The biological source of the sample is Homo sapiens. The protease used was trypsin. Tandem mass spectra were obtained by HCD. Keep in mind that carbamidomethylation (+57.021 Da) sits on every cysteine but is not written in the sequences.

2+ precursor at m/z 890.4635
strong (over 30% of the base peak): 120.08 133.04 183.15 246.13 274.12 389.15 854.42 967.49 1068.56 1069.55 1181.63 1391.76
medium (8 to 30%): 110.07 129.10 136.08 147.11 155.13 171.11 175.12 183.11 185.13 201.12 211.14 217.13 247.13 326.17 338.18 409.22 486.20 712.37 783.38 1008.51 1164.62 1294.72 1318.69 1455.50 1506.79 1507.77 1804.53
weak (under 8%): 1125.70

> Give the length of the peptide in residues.
It contains 15 residues.

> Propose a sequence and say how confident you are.
CLDPILTIACTLAYR (confidence 99%)

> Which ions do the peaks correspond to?
- 133.04: a1
- 136.08: Imm-Y
- 175.12: y1
- 183.15: internal PI-CO
- 185.13: internal IA
- 211.14: internal PI
- 246.13: a2
- 274.12: b2
- 326.17: internal LDP
- 338.18: y2
- 389.15: b3
- 409.22: y3
- 486.20: b4
- 712.37: b6
- 783.38: y6
- 854.42: y7
- 967.49: y8
- 1068.56: y9
- 1164.62: y10-NH3
- 1181.63: y10
- 1294.72: y11
- 1391.76: y12
- 1506.79: y13

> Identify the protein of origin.
3'-5' RNA helicase YTHDC2 (YTHDC2, Q9H6S0), residues 853 to 867.

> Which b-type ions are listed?
b2, b3, b4 and b6.

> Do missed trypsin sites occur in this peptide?
No missed sites.

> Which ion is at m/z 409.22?
m/z 409.22 = y3; the last 3 residues (AYR), charge 1+.